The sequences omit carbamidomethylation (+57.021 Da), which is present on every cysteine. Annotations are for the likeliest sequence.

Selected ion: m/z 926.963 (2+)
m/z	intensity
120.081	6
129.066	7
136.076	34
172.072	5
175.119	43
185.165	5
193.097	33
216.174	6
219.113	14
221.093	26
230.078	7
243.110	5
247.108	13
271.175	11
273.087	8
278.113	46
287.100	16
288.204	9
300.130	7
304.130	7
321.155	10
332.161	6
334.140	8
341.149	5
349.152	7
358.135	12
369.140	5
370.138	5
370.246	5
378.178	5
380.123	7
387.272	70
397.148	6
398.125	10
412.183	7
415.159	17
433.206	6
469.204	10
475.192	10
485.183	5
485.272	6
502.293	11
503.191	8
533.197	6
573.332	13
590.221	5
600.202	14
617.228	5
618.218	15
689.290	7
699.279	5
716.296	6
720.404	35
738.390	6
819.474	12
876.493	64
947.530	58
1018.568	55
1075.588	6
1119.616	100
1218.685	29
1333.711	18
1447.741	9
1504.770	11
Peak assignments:
mz,ion
120.081,F immonium
129.066,int. GA
136.076,Y immonium
172.072,int. GN
175.119,y1
193.097,a2
219.113,int. FA
221.093,b2
230.078,int. ND
243.110,int. AGN
271.175,y2-17
278.113,b3
287.100,int. GND
288.204,y2
300.130,int. GAGN
321.155,a4
334.140,int. FAD
349.152,b4
358.135,int. AGND
370.246,y3-17
387.272,y3
433.206,int. VFAD
485.272,y4-17
503.191,b6-17
573.332,y5
617.228,b7-18
618.218,b7-17
716.296,b8-18
720.404,y6
819.474,y7
876.493,y8
947.530,y9
1018.568,y10
1119.616,y11
1218.685,y12
1333.711,y13
1504.770,y15
Best hit: GYGAGNDVTAAGVFADVLR
Confidence: secure
Not ruled out: -
Calculated monoisotopic mass: 1851.9115 Da; Share of listed intensity explained: 80%; Bonds covered: 15 of 18; Organism: Proteus mirabilis; Order not shown by the fragments: G1-Y2, G5-N6, A15-D16

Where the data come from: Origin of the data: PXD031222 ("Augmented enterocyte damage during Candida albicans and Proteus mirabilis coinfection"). The study's record names Candida albicans and Proteus mirabilis HI4320. Conditions of this sample: strain: HI4320; medium: KBM cell culture medium; treatment: none (unconditioned medium); time: 5 h. Enzyme: trypsin. Spectra from Q Exactive HF.